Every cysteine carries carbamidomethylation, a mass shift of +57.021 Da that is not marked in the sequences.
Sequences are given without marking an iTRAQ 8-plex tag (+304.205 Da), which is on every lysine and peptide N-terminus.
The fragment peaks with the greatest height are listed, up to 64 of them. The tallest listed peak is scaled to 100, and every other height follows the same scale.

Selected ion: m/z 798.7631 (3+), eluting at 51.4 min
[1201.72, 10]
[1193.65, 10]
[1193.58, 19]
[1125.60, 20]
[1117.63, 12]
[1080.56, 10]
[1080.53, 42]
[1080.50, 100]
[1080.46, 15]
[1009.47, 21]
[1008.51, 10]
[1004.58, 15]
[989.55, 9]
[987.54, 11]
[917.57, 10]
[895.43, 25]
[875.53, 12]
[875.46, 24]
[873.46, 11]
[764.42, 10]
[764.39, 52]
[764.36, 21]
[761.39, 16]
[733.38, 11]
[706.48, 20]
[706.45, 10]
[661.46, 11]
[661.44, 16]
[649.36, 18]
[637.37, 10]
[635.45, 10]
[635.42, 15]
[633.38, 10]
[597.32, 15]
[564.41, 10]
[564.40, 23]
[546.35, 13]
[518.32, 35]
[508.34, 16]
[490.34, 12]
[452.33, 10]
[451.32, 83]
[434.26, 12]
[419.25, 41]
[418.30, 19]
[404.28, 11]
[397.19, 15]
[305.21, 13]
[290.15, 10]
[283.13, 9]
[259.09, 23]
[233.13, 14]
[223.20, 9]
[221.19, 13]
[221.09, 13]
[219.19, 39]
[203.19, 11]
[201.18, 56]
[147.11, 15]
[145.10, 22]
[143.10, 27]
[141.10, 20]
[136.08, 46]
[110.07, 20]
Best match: NVMDMNAIYGGFAAALK, 99%
Formula: C93[13C]14H172N26[15N]2O29S2 | Bonds covered: 12 of 16 | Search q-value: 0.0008 | Species: Arachis hypogaea | Measured neutral mass: 2393.267 Da | Residues whose order the peaks leave open: Y9-A13
Peak annotations:
136.08	Imm-Y
305.21	tag ion
419.25	b1
451.32	y1
490.34	a2
518.32	b2
564.40	y2
635.45	y3
649.36	b3
706.48	y4
764.39	b4
873.46	y14^2
895.43	b5
1009.47	b6
1080.50	b7
1193.58	b8

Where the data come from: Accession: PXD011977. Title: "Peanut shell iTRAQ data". The sample analysed here came from Arachis hypogaea. The sample: run type: fraction series; material: shell; extract: high-pH reversed-phase peptide fraction; itraq channels: mixed treatment conditions. The sample was digested using trypsin. MS/MS acquired on TripleTOF 5600.